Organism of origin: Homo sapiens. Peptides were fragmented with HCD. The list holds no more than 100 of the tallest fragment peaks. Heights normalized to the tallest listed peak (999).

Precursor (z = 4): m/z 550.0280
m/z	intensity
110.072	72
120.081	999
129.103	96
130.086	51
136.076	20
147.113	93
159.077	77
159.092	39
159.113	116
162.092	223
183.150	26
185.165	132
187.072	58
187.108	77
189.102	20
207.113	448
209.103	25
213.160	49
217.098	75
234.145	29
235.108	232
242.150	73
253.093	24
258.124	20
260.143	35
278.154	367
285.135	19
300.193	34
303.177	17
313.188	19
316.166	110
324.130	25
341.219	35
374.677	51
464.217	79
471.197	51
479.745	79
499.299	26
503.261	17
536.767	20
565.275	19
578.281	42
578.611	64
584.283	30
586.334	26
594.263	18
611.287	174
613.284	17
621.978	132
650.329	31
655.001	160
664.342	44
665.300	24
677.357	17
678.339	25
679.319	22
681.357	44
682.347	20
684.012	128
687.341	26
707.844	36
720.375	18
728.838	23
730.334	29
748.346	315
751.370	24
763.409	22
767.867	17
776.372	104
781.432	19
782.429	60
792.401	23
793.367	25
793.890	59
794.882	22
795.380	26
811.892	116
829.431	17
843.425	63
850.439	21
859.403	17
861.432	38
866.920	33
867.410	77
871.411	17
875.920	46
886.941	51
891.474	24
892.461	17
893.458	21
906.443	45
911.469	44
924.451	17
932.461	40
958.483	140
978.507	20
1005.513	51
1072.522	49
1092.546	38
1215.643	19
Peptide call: FSVIQAHDVQNPLHFGEMK (firm)
Formula: C99H149N27O28S
Monoisotopic mass: 2196.0786 Da
Precursor mass error: +1.9 ppm
Measured neutral mass: 2196.083 Da
Fragment matches: 120.081: immonium F; 207.113: a2; 278.154: y2; 748.346: y6; 235.108: b2; 611.287: y5; 655.001: y17(3+); 958.483: y8; 621.978: y16(3+); 185.165: internal VI-28; 684.012: y18(3+); 159.113: internal SV-28; 811.892: y14(2+); 316.166: b3-18; 776.372: y13(2+); 129.103: y1-18; 147.113: y1; 479.745: y8(2+); 464.217: y4; 187.108: internal SV; 867.410: y15-17(2+); 159.077: internal GE-28; 217.098: b2-18; 242.150: internal IQ; 110.072: immonium H; 843.425: y7-18; 187.072: internal GE; 130.086: y1-17; 374.677: y6(2+); 886.941: b16-18(2+); 471.197: internal HFGE; 213.160: internal VI; 1072.522: y9; 875.920: y15(2+); 932.461: y16(2+); 861.432: y7; 707.844: y12(2+); 341.219: internal VIQ; 260.143: y2-18; 300.193: internal SVI; 866.920: y15-18(2+); 650.329: y11(2+); 584.283: y15(3+); 730.334: y6-18; 209.103: internal AH; 324.130: internal AHD; 253.093: internal HD; 536.767: y9(2+); 313.188: internal IQA; 285.135: internal HF; 594.263: y5-17; 767.867: y13-17(2+)